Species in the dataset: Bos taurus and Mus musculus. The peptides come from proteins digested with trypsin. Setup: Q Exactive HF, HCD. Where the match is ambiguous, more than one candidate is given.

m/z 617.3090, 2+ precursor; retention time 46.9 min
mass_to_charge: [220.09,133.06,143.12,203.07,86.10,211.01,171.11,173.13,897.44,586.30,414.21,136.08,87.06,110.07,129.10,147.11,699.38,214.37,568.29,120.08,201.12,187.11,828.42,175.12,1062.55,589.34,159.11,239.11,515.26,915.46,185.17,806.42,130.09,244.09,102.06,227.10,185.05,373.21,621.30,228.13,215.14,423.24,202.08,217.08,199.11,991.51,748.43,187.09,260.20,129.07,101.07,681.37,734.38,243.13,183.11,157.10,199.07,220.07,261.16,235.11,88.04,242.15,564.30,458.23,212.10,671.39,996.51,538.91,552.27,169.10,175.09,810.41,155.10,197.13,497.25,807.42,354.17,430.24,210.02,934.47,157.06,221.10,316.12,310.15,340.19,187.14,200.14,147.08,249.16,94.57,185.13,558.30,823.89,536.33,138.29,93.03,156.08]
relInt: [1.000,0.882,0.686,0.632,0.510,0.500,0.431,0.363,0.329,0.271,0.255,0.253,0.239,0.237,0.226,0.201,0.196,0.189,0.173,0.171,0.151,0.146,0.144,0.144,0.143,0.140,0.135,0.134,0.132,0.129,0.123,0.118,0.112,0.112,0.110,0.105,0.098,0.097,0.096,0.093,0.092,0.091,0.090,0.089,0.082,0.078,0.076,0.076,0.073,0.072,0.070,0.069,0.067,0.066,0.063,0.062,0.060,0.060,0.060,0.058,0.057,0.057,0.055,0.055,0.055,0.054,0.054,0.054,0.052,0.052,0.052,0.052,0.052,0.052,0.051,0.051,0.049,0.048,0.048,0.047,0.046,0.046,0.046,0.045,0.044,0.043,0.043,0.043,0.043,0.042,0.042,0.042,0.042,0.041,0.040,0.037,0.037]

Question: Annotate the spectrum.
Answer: y1 +N 133.06, y2 +S 220.09, b3 +YLH 414.21, b4 +T 515.26, b5 +A 586.30, b6 +L 699.38, b7 +E 828.42, b8 +S 915.46, b8 2+ 458.23, y2-H2O 202.08, y2-NH3 203.07, b4-H2O 497.25, b5-H2O 568.29, b6-H2O 681.37, b7-H2O 810.41, b8-H2O 897.44, b9-H2O 996.51, a2 249.16, a5 558.30, a6 671.39, SV-CO internal 159.11, SV-H2O internal 169.10, AL internal 185.13, SV internal 187.11, ES-H2O internal 199.07, LE-CO internal 215.14, ES internal 217.08, HT internal 239.11, LE internal 243.13, HTA internal 310.15, LHTA internal 423.24, immonium L/I 86.10, immonium N 87.06, immonium E 102.06, immonium H 110.07, immonium Y 136.08

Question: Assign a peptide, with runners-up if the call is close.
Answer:
* YLHTALESVSN, probability 99%

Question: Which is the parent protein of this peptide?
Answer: Peripherin-2 (Prph2, P15499, Mus musculus), residues 285 to 295.

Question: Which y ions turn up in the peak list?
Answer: y1 and y2.

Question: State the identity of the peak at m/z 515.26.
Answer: At m/z 515.26: b4, corresponding to the first 4 residues (YLHT), charge 1+.